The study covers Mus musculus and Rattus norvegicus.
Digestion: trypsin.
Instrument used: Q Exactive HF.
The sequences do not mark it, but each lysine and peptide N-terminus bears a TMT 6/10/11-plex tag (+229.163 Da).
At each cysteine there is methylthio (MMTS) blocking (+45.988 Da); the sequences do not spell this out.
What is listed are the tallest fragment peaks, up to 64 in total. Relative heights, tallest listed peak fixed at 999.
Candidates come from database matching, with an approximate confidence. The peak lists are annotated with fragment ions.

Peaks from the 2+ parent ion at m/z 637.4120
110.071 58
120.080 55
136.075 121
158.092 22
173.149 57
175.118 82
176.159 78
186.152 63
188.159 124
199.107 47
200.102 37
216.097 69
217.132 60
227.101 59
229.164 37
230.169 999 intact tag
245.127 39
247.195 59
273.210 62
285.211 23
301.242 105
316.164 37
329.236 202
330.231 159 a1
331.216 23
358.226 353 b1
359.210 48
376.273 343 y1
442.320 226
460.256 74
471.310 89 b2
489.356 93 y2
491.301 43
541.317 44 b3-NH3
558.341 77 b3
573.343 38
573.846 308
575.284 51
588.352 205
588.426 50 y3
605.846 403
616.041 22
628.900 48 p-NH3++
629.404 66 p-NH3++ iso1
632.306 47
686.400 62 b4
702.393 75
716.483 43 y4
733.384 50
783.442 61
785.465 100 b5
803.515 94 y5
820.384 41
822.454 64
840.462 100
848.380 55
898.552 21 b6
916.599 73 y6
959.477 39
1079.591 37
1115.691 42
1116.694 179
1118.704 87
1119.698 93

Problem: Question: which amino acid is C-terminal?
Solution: Lysine, K.

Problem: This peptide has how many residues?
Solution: Residue count: 7.

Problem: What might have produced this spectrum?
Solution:
1. QISQVLK 99%
Likely interfering peptide: VIPEDGPAAQNPDK, charge 3, m/z 637.02; its peaks: b2 442.320; y2 491.301; y3 588.352; y4 702.393; b5 783.442; b6 840.462; b9 1079.591